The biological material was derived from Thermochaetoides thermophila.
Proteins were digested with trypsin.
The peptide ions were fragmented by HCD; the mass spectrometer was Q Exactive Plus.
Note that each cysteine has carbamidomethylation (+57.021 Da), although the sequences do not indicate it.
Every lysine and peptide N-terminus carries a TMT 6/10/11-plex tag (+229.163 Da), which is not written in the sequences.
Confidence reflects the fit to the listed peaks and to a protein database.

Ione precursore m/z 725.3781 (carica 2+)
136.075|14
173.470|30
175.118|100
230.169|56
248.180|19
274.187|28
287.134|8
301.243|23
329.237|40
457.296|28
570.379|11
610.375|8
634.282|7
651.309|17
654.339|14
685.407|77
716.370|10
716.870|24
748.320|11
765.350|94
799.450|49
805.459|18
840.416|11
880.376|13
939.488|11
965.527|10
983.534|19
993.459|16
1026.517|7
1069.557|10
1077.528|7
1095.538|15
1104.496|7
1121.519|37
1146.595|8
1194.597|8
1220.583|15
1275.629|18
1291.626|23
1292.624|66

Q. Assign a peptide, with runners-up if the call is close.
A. VQLDNPSYER, 0.99

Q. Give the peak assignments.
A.
m/z 175.12: y1
m/z 651.31: y5
m/z 765.35: y6
m/z 880.38: y7
m/z 993.46: y8
m/z 1121.52: y9
m/z 329.24: b1
m/z 457.30: b2
m/z 570.38: b3
m/z 685.41: b4
m/z 799.45: b5
m/z 983.53: b7
m/z 1146.60: b8
m/z 1275.63: b9
m/z 287.13: y2-NH3
m/z 634.28: y5-NH3
m/z 748.32: y6-NH3
m/z 1104.50: y9-NH3
m/z 965.53: b7-H2O
m/z 301.24: a1
m/z 716.37: prec-H2O²⁺
m/z 716.87: prec-NH3²⁺
m/z 136.08: immonium Y
m/z 230.17: whole tag

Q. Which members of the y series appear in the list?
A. y1, y5, y6, y7, y8 and y9.